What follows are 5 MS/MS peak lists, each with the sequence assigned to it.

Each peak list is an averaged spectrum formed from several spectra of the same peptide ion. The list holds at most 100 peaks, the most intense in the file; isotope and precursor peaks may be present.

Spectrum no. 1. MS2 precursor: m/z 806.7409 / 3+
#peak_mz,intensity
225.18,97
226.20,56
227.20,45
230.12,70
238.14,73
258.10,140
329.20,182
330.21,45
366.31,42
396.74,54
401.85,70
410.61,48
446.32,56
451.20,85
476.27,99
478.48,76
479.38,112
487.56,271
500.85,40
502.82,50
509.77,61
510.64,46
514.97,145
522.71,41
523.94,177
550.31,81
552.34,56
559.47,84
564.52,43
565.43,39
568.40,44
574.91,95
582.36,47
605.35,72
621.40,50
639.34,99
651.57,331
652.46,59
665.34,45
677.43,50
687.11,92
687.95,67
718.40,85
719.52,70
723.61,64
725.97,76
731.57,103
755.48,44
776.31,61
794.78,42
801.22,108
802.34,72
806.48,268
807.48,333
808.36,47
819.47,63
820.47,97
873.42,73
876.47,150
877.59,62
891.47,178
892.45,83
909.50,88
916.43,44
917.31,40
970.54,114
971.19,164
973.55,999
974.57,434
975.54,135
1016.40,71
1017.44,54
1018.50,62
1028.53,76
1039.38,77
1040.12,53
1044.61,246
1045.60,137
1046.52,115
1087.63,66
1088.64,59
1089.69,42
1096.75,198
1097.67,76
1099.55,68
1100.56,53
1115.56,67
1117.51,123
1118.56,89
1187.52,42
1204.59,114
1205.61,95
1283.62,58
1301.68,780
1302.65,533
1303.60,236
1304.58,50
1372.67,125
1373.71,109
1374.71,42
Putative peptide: LLN(deam)HSELTHAPC(cam)APGTLETLSR (99%)
Modified residues: deamidation on N3 and carbamidomethylation on C12; Elemental formula: C103H168N30O35S; Intensity explained: 56%; Species: Escherichia coli
Peak labels: 476.27 = y4, 479.38 = b4, 487.56 = y9^2+, 514.97 = b14^3+ or b9-H2O^2+, 523.94 = b9^2+, 559.47 = b10^2+, 605.35 = y5, 651.57 = y12^2+, 718.40 = y6, 731.57 = y20^3+, 755.48 = y14^2+, 819.47 = y7, 876.47 = y8, 877.59 = y8 M+1, 891.47 = b8-H2O, 909.50 = b8, 970.54 = y18^2+, 973.55 = y9, 974.57 = y9 M+1, 1018.50 = a9, 1028.53 = b9-H2O, 1044.61 = y10, 1045.60 = y10 M+1, 1096.75 = y20^2+, 1099.55 = b10-H2O, 1117.51 = b10, 1118.56 = b10 M+1, 1187.52 = y11-NH3, 1204.59 = y11, 1205.61 = y11 M+1, 1283.62 = y12-H2O, 1301.68 = y12, 1302.65 = y12 M+1, 1372.67 = y13, 1373.71 = y13 M+1

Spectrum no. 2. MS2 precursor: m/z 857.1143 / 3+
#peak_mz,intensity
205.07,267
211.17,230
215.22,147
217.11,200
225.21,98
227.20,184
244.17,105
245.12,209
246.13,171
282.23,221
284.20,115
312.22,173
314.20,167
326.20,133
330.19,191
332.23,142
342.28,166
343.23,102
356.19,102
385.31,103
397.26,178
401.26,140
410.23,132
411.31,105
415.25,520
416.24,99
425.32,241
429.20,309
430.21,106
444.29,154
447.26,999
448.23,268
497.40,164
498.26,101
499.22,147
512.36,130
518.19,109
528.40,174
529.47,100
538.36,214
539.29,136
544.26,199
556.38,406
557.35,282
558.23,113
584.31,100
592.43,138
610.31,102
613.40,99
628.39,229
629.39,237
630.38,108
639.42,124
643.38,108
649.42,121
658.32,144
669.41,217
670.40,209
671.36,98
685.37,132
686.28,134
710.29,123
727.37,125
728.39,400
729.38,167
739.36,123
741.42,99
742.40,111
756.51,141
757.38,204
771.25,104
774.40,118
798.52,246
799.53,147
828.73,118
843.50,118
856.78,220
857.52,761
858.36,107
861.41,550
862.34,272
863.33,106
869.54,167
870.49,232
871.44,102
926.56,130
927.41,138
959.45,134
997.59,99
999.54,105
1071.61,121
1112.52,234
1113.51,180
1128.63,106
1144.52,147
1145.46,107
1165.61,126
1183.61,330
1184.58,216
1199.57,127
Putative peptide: IIDTLIEAGADALELGIPFSDPLAD (99%)
Modified residues: none; Elemental formula: C116H185N25O40; Intensity explained: 28%; Species: Escherichia coli
Peak labels: 205.07 = y2, 227.20 = b2, 314.20 = a3, 342.28 = b3, 415.25 = y4, 416.24 = y4 M+1, 538.36 = b5-H2O, 556.38 = b5, 592.43 = b12^2+, 669.41 = b6, 798.52 = b7 or b16^2+, 861.41 = y8, 862.34 = y8 M+1, 869.54 = b8, 926.56 = b9, 997.59 = b10, 1112.52 = b11, 1113.51 = b11 M+1, 1144.52 = y11, 1145.46 = y11 M+1, 1165.61 = b12-H2O, 1183.61 = b12, 1184.58 = b12 M+1

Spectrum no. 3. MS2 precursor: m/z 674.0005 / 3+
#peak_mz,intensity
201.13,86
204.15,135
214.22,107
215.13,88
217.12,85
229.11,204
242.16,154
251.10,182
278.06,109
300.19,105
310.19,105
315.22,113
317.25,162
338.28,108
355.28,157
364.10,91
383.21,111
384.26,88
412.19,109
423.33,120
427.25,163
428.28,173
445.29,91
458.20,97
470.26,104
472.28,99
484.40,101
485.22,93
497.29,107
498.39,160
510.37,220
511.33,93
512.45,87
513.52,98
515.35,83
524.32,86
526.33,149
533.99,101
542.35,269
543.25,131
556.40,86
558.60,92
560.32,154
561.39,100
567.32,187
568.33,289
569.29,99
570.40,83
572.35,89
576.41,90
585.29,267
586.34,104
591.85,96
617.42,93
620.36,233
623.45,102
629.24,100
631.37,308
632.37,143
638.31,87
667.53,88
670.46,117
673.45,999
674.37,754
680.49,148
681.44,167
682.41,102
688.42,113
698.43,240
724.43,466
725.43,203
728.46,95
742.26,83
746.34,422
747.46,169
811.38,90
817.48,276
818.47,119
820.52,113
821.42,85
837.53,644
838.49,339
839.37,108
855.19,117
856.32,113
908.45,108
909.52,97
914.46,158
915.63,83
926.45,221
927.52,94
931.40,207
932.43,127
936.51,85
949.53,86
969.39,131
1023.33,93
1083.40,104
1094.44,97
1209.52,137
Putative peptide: QLIDDLLDYNADGEQLGK (99%)
Modified residues: none; Elemental formula: C87H138N22O33; Intensity explained: 30%; Species: Escherichia coli
Peak labels: 204.15 = y2, 214.22 = a2, 242.16 = b2, 300.19 = y3-NH3, 317.25 = y3, 355.28 = b3, 427.25 = y4-H2O, 428.28 = y4-NH3, 445.29 = y4, 470.26 = b4, 567.32 = b5-H2O, 585.29 = b5, 586.34 = b5 M+1, 631.37 = y6, 632.37 = y6 M+1, 698.43 = b6, 746.34 = y7, 747.46 = y7 M+1, 811.38 = b7, 817.48 = y8, 818.47 = y8 M+1, 908.45 = b8-H2O, 926.45 = b8, 927.52 = b8 M+1, 931.40 = y9, 932.43 = y9 M+1, 1094.44 = y10, 1209.52 = y11

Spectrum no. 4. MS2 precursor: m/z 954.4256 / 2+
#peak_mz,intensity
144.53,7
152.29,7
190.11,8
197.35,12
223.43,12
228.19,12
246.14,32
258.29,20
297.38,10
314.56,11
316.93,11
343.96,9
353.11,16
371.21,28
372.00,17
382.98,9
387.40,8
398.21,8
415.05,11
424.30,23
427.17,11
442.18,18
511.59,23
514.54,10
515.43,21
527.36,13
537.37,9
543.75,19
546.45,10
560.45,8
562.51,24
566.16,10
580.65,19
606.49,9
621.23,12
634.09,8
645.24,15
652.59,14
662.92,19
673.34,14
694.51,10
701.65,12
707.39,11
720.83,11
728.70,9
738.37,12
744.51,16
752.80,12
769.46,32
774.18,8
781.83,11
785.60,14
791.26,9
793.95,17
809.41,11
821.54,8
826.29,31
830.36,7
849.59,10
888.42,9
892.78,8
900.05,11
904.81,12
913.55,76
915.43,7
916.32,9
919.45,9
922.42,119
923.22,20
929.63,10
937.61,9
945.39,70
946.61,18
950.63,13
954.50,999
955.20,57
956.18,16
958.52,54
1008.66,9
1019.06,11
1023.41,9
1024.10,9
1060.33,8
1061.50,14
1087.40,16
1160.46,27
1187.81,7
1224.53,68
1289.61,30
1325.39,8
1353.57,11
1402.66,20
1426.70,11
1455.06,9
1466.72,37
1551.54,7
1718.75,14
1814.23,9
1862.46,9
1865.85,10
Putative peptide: EQLALEHESYEM(ox)GEAR (99%)
Modified residues: oxidation on M12; Elemental formula: C79H122N22O31S; Intensity explained: 18%
Peak labels: 228.19 = y2-H2O, 246.14 = y2, 258.29 = b2, 353.11 = b3-H2O, 371.21 = b3, 424.30 = b4-H2O, 442.18 = b4, 527.36 = a5, 537.37 = b5-H2O, 769.46 = y13^2+, 821.54 = b7, 945.39 = p-H2O^2+, 950.63 = b8, 958.52 = y8, 1087.40 = y9, 1224.53 = y10, 1353.57 = y11, 1466.72 = y12

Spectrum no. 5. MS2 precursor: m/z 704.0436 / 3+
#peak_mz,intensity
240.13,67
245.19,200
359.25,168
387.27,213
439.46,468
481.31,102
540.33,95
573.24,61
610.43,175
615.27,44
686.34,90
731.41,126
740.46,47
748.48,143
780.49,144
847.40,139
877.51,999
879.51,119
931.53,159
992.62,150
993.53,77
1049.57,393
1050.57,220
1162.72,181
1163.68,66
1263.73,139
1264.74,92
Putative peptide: EGAFVPFVTLGDPGIEQSL(+6)K (90%)
Modified residues: a heavy SILAC label on L19; Elemental formula: C91[13C]6H150N22O30; Intensity explained: 86%; Species: Escherichia coli
Peak labels: 240.13 = b3-H2O, 387.27 = b4-H2O, 439.46 = y8^2+, 481.31 = y4, 610.43 = y5, 731.41 = b7-NH3, 748.48 = b7, 780.49 = y7, 847.40 = b8, 877.51 = y8, 879.51 = b17^2+, 931.53 = b9-NH3, 992.62 = y9, 993.53 = y9 M+1, 1049.57 = y10, 1050.57 = y10 M+1, 1162.72 = y11, 1163.68 = y11 M+1, 1263.73 = y12, 1264.74 = y12 M+1

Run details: The sample analysed here came from Escherichia coli. Fragmentation technique: HCD. Fragments were measured at unit resolution, so match them within 0.5 m/z.